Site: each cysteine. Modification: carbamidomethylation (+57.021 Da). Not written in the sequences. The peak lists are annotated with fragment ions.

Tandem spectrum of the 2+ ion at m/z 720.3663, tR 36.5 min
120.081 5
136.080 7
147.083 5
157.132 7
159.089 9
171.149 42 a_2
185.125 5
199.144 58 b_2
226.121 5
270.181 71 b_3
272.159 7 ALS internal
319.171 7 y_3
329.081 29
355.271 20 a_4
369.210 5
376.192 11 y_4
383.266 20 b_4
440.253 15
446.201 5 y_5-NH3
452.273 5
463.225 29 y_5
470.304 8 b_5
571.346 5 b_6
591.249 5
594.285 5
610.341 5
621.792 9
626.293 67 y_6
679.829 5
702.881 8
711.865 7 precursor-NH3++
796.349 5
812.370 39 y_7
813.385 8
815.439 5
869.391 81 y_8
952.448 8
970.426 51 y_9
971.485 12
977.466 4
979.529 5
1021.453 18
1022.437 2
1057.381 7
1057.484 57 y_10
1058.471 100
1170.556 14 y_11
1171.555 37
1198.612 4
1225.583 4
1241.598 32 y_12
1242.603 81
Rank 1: VVALSTGWYSGGSR
Assignment confidence: 0.99
PTMs: none
Chemical formula: C64H98N18O20
Matched intensity: 59%
Backbone bonds with an ion: 10 of 13
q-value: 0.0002
Residues the ladder does not order: G12-R14

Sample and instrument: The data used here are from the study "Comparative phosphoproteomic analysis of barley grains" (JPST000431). Experimental condition: organism: Hordeum vulgare; material: seed embryo; extract: phosphopeptide enrichment (HAMMOC). Digestion protease: trypsin. Spectra from TripleTOF 5600.